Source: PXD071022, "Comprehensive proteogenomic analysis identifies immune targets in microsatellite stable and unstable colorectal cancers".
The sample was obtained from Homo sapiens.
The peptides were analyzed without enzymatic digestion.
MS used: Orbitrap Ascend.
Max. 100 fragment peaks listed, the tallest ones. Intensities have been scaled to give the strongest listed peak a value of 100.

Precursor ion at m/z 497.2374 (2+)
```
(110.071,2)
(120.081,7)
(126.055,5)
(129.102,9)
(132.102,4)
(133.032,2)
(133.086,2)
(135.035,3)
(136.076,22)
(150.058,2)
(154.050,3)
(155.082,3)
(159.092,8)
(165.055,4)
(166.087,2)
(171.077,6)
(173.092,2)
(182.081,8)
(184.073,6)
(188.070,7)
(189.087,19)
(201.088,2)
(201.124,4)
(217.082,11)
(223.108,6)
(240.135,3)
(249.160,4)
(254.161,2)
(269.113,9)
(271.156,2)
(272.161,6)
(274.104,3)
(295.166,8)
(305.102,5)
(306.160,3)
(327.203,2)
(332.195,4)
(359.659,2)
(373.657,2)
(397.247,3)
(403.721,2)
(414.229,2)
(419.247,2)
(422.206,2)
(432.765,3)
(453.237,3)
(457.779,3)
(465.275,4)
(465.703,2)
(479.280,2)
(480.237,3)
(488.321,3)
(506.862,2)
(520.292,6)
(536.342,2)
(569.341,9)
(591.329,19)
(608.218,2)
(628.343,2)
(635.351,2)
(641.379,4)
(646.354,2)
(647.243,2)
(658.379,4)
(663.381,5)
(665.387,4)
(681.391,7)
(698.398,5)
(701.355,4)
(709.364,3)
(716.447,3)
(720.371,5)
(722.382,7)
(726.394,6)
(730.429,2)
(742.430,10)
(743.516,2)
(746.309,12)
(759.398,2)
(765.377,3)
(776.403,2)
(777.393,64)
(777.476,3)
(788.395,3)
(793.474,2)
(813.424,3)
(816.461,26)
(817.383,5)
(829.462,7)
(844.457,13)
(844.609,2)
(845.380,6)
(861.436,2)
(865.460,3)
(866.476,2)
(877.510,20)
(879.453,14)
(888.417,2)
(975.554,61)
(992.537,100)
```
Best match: SEGEATLRM (99%)
PTMs: none | Theoretical neutral mass: 992.4597 Da | Bond coverage: 7 of 8 | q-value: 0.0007 | Order taken from the database: S1-E2
Annotated peaks: 777.393 y7, 591.329 y5, 189.087 a2, 217.082 b2, 520.292 y4, 720.371 y6, 274.104 b3, 306.160 y2, 888.417 y8-H2O, 419.247 y3, 150.058 y1